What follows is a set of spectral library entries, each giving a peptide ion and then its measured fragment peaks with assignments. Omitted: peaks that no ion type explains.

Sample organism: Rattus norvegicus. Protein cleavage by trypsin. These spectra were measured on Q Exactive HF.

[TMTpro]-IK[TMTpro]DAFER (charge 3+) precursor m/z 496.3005
1486.887, 100% [parent]
522.267, 87% [y(4)]
175.119, 59% [y(1)]
965.627, 31% [b(3)]
1036.664, 22% [b(4)]
120.081, 16% [imm(F)]
1183.735, 12% [b(5)]
418.298, 10% [b(1)]
158.092, 8% [y(1)-NH3]
305.214, 8% [whole tag]
637.295, 6% [y(5)]
112.087, 6% [imm(R-NH3)]
656.892, 5% [b(6)^2]
1069.597, 5% [y(6)]
287.135, 5% [y(2)-NH3]
390.303, 4% [a(1)]
451.230, 4% [y(3)]
434.203, 3% [y(3)-NH3]
850.601, 3% [b(2)]
304.161, 2% [y(2)]
157.108, 2% [y(1)-H2O]
620.267, 2% [y(5)-NH3]
Estimated confidence: 0.99

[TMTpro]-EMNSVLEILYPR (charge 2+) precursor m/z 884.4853
1767.964, 100% [parent]
1107.568, 16% [b(7)]
1334.720, 14% [y(11)]
865.441, 12% [b(5)]
661.404, 11% [y(5)]
978.525, 9% [b(6)]
434.257, 8% [b(1)]
766.373, 6% [b(4)]
255.145, 6% [y(2)-NH3]
272.172, 6% [y(2)]
1203.676, 5% [y(10)]
1220.654, 5% [b(8)]
1089.633, 5% [y(9)]
305.215, 4% [whole tag]
903.531, 4% [y(7)]
136.076, 4% [imm(Y)]
175.119, 4% [y(1)]
847.431, 4% [b(5)-H2O]
565.300, 3% [b(2)]
679.342, 3% [b(3)]
548.320, 3% [y(4)]
1002.600, 3% [y(8)]
435.235, 2% [y(3)]
418.208, 2% [y(3)-NH3]
748.362, 2% [b(4)-H2O]
406.263, 2% [a(1)]
1333.740, 2% [b(9)]
1186.651, 2% [y(10)-NH3]
837.445, 1% [a(5)]
Estimated confidence: 0.99

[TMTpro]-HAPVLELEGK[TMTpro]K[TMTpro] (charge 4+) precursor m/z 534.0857
513.311, 100% [b(2)]
709.432, 54% [b(4)]
442.274, 40% [b(1)]
610.364, 36% [b(3)]
1311.814, 33% [y(6)]
1069.686, 33% [y(4)]
1182.771, 32% [y(5)]
1424.898, 32% [y(7)]
940.644, 32% [y(3)]
681.437, 29% [a(4)]
169.134, 23% [int. PV-CO]
951.558, 18% [b(6)]
451.320, 16% [y(1)]
221.640, 16% [b(1)^2]
110.071, 14% [imm(H)]
822.516, 14% [b(5)]
197.129, 12% [int. PV]
305.215, 10% [whole tag]
414.279, 9% [a(1)]
1293.805, 9% [y(6)-H2O]
485.316, 7% [a(2)]
243.134, 7% [int. LE]
141.102, 5% [int. AP-CO]
1523.966, 5% [y(8)]
215.139, 5% [int. LE-CO]
794.520, 5% [a(5)]
169.097, 5% [int. AP]
1051.678, 4% [y(4)-H2O]
439.255, 4% [int. PVLE]
310.213, 3% [int. PVL]
582.369, 3% [a(3)]
883.622, 3% [y(2)]
923.561, 3% [a(6)]
1621.017, 3% [y(9)]
1064.641, 3% [b(7)]
619.374, 2% [int. EGK[TMTpro]]
268.166, 1% [int. APV]
Estimated confidence: 0.99

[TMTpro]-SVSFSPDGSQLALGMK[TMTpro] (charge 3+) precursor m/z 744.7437
812.448, 100% [b(5)]
639.382, 61% [y(3)]
451.320, 33% [y(1)]
725.416, 32% [b(4)]
752.467, 28% [y(4)]
794.438, 20% [b(5)-H2O]
823.504, 19% [y(5)]
582.361, 17% [y(2)]
1168.583, 15% [b(9)]
1150.571, 15% [b(9)-H2O]
578.347, 14% [b(3)]
1081.550, 14% [b(8)]
485.200, 13% [int. PDGSQ]
1409.724, 13% [b(11)]
1024.528, 12% [b(7)]
270.109, 12% [int. PDG]
491.315, 10% [b(2)]
1278.630, 9% [b(10)-H2O]
1296.641, 9% [b(10)]
120.081, 9% [imm(F)]
707.405, 9% [b(4)-H2O]
213.087, 9% [int. PD]
305.215, 7% [whole tag]
784.453, 7% [a(5)]
392.247, 6% [b(1)]
357.141, 6% [int. SPDG]
697.423, 5% [a(4)]
936.588, 5% [y(6)]
1063.540, 4% [b(8)-H2O]
560.337, 4% [b(3)-H2O]
1391.713, 4% [b(11)-H2O]
242.150, 3% [int. QL]
157.134, 2% [int. LA-CO]
216.098, 2% [int. SQ]
185.129, 2% [int. LA]
598.283, 2% [int. PDGSQL]
1006.518, 2% [b(7)-H2O]
300.119, 2% [int. SPD]
185.092, 2% [int. SP]
1480.766, 2% [b(12)]
214.155, 2% [int. QL-CO]
313.187, 1% [int. QLA]
273.120, 1% [int. GSQ]
Estimated confidence: 0.99

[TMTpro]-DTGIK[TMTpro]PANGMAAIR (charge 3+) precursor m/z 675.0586
2023.166, 100% [parent]
900.472, 39% [y(9)]
1123.697, 20% [b(5)]
1603.928, 18% [y(13)]
175.119, 14% [y(1)]
1332.776, 10% [y(10)]
420.241, 8% [b(1)]
305.215, 8% [whole tag]
1664.929, 7% [b(11)]
1735.964, 7% [b(12)]
691.395, 6% [b(4)]
1462.851, 5% [b(9)]
1593.891, 4% [b(10)]
1502.883, 4% [y(12)]
578.311, 4% [b(3)]
732.379, 4% [y(7)]
663.400, 3% [a(4)]
883.446, 3% [y(9)-NH3]
803.418, 2% [y(8)]
1445.863, 2% [y(11)]
521.289, 2% [b(2)]
1405.831, 2% [b(8)]
271.175, 2% [y(2)-NH3]
158.092, 1% [y(1)-NH3]
430.277, 1% [y(4)]
1291.785, 1% [b(7)]
715.355, 1% [y(7)-NH3]
Estimated confidence: 0.99

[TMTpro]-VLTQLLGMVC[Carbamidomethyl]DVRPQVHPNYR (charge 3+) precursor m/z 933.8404
2799.506, 100% [parent]
1265.686, 34% [y(10)]
2396.231, 15% [y(20)]
1010.516, 9% [y(8)]
2283.148, 7% [y(19)]
404.283, 6% [b(1)]
859.557, 5% [b(5)]
2251.237, 4% [b(17)]
549.278, 4% [y(4)]
175.119, 4% [y(1)]
746.474, 4% [b(4)]
1827.871, 4% [y(15)]
1940.957, 3% [y(16)]
1534.831, 3% [b(11)]
2182.103, 3% [y(18)]
517.367, 3% [b(2)]
2054.042, 3% [y(17)]
1029.662, 3% [b(7)]
376.287, 2% [a(1)]
972.641, 2% [b(6)]
686.337, 2% [y(5)]
532.251, 2% [y(4)-NH3]
305.214, 2% [whole tag]
1523.718, 2% [y(12)-NH3]
618.414, 2% [b(3)]
1790.000, 2% [b(13)]
1810.847, 2% [y(15)-NH3]
2114.180, 1% [b(16)]
1149.590, 1% [y(9)-NH3]
110.071, 1% [imm(H)]
1160.703, 1% [b(8)]
2164.077, 1% [y(18)-H2O]
1248.660, 1% [y(10)-NH3]
2265.130, 1% [y(19)-H2O]
728.463, 1% [b(4)-H2O]
Estimated confidence: 0.99